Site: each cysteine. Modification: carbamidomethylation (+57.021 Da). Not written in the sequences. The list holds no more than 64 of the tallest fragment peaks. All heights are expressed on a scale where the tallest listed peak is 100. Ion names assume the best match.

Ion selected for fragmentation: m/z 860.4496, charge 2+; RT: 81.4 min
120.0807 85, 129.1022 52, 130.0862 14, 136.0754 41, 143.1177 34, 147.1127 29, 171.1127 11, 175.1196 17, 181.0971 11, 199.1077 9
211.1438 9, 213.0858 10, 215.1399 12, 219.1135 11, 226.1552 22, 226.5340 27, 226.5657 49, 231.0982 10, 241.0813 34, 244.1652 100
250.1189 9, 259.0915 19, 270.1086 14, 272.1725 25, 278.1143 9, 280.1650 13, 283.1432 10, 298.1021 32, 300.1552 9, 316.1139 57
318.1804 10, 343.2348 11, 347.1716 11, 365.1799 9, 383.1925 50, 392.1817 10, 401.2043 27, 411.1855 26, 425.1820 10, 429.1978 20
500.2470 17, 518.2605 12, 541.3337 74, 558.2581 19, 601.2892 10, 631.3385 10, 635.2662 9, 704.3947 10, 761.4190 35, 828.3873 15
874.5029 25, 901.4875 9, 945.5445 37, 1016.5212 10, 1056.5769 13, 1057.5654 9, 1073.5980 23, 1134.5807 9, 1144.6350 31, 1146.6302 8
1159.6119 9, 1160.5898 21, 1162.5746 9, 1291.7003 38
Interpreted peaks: 120.0807 = Imm-F; 129.1022 = y1-H2O; 130.0862 = y1-NH3; 136.0754 = Imm-Y; 143.1177 = int. GI-CO; 147.1127 = y1; 171.1127 = int. GI; 181.0971 = int. PT-H2O; 199.1077 = int. PT; 219.1135 = int. FA; 226.1552 = y2-H2O; 231.0982 = a2; 241.0813 = b2-H2O; 244.1652 = y2; 259.0915 = b2; 298.1021 = b3-H2O; 300.1552 = int. EGI; 316.1139 = b3; 318.1804 = int. GIF; 343.2348 = y3; 347.1716 = int. FAQ; 401.2043 = a4; 411.1855 = b4-H2O; 429.1978 = b4; 541.3337 = y5; 558.2581 = b5-H2O; 704.3947 = y6; 761.4190 = y7; 828.3873 = b8-H2O; 874.5029 = y8; 945.5445 = y9; 1056.5769 = y10-NH3; 1073.5980 = y10; 1144.6350 = y11; 1291.7003 = y12
Peptide call: EEGIFAQAIGYPTVPK
Assignment confidence: 99%
Modified residues: none
Monoisotopic mass: 1718.8879 Da
Cleavages seen: 13 of 15
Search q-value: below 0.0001
Observed mass: 1718.885 Da
Peptide ends: one end was not made by the enzyme

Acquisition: Derived from Fervidobacterium pennivorans DSM 9078. Recorded for this sample: strain: DSM 9078; genome: CP003260. Digestion enzyme: trypsin. These spectra were measured on Orbitrap Exploris 480.